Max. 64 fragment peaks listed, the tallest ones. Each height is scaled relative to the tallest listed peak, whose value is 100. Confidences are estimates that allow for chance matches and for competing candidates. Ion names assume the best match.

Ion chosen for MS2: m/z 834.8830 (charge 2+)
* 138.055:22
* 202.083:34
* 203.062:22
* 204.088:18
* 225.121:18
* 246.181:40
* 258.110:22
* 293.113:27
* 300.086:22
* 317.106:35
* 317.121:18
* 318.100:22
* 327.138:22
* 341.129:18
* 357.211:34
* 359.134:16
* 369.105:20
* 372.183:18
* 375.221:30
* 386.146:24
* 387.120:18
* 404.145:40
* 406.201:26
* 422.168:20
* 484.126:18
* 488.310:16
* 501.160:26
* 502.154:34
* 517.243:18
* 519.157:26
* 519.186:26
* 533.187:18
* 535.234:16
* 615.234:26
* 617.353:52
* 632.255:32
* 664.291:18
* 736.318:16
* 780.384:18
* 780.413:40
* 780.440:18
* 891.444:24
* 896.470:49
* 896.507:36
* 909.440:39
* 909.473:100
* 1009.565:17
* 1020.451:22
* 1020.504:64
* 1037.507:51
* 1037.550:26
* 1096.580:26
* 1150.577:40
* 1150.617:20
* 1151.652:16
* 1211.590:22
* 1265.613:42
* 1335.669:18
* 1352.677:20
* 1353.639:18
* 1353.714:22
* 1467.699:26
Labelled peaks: b2 202.08, y2 246.18, int. QE 258.11, int. EY 293.11, b3-NH3 300.09, b3 317.11, y3-H2O 357.21, y3 375.22, b4-NH3 387.12, b4 404.15, int. YEL 406.20, y4 488.31, b5-H2O 501.16, b6-NH3 615.23, y5 617.35, b6 632.26, y6 780.41, y7-H2O 891.44, y7 909.47, y8-NH3 1020.50, y8 1037.51, y9 1150.62, y10 1265.61, y11 1352.68, y12 1467.70
Sequence: SNDSDLQEYELEVK [99%]
PTMs: none; Elemental formula: C70H109N17O30; Calculated mass: 1667.7526 Da; Bonds covered: 11 of 13; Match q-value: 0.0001; From protein: Fibronectin type III domain-containing protein 3B (FNDC3B, Q53EP0); Location: 257-270; Protein's organism: Homo sapiens; Precursor neutral mass: 1667.751 Da; Order not shown by the fragments: S1-N2, V13-K14

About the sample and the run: Taxonomy: Homo sapiens. Digestion protease: trypsin. The mass spectrometer used for acquisition was TripleTOF 5600.